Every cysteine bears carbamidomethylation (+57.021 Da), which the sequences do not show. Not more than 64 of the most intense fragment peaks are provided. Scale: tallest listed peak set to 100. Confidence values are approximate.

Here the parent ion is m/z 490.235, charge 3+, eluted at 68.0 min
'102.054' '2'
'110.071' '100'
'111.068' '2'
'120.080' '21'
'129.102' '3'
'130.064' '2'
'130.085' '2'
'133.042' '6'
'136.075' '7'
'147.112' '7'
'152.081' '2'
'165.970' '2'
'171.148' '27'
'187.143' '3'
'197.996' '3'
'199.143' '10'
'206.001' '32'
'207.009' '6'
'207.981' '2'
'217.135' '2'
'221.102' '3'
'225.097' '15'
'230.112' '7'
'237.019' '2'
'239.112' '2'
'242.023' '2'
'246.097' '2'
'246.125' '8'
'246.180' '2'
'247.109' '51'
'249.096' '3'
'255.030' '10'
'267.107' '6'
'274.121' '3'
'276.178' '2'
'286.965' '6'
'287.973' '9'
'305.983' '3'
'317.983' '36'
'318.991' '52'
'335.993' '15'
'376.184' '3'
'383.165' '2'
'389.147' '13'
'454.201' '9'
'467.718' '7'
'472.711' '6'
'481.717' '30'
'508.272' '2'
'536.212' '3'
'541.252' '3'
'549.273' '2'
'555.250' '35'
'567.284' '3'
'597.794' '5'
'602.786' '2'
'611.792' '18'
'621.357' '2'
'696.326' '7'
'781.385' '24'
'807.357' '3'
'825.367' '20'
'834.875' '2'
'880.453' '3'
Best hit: HSSAALEEHFIPM
Confidence: near certain
Monoisotopic mass: 1467.6816 Da
Intensity explained: 50%
Bonds covered: 9 of 12
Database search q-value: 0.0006
Protein: Protein phosphatase PP2A regulatory subunit A (bma-paa-1, A0A0J9XLP4)
Peptide ends: one end was not made by the enzyme
Residues the ladder does not order: H1-S2, S3-A4, P12-M13
Fragment assignments: 247.109 y2 | 225.097 b2 | 383.165 b4 | 454.201 b5 | 567.284 b6 | 696.326 b7 | 825.367 b8 | 481.717 b9++ | 555.250 b10++ | 611.792 b11++ | 549.273 b6-H2O | 807.357 b8-H2O | 472.711 b9-H2O++ | 602.786 b11-H2O++ | 230.112 internal-SAA | 239.112 internal-EH-CO | 249.096 internal-EH-H2O | 267.107 internal-EH | 102.054 immonium E | 110.071 immonium H | 120.080 immonium F

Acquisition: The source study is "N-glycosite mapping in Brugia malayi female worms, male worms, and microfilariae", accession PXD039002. Sample species: Brugia malayi. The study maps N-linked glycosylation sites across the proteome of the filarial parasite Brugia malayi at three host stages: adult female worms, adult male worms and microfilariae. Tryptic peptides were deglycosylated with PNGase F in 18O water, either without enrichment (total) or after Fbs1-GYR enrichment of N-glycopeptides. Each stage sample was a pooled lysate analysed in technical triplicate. Sample details: material: whole worms; time: adult female; treatment: PNGase F deglycosylation in 18O water; extract: total tryptic peptides (no enrichment). Protease used: trypsin. Which instrument and fragmentation? Q Exactive and HCD.